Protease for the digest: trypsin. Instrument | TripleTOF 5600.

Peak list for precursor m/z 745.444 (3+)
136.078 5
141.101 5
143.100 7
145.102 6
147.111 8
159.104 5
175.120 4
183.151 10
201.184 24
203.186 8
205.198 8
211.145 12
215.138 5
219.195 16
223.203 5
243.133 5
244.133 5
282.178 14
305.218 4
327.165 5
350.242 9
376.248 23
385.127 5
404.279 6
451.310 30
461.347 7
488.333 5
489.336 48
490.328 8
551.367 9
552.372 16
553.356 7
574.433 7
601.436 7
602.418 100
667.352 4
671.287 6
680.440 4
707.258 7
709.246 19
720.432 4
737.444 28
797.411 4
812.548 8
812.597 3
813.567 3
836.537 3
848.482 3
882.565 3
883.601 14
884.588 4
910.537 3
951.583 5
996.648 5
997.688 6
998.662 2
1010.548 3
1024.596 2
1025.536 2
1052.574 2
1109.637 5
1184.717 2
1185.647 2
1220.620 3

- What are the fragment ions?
  451.310 y1 +K(itraq8); 552.372 y2 +T; 737.444 y4 +GQ; 1052.574 y7 +TDV; 376.248 b1 +(itraq8)-A; 489.336 b2 +L; 602.418 b3 +I; 812.548 b5 +PL; 883.601 b6 +A; 720.432 y4-NH3; 1220.620 y9-H2O; 461.347 a2; 574.433 a3; 183.151 int. IP-CO; 211.145 int. IP; 215.138 int. LE-CO; 243.133 int. LE

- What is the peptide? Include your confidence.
  - (itraq8)-ALIPLALEGTDVGQTK(itraq8)	99%

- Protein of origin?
  Protein unc-45 homolog A (UNC45A, Q9H3U1), residues 692 to 707.

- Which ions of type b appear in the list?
  b1, b2, b3, b5 and b6.

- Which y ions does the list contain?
  y1, y2, y4 and y7.

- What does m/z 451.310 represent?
  Peak m/z 451.310 -> y1: the last residue (K), charge 1+.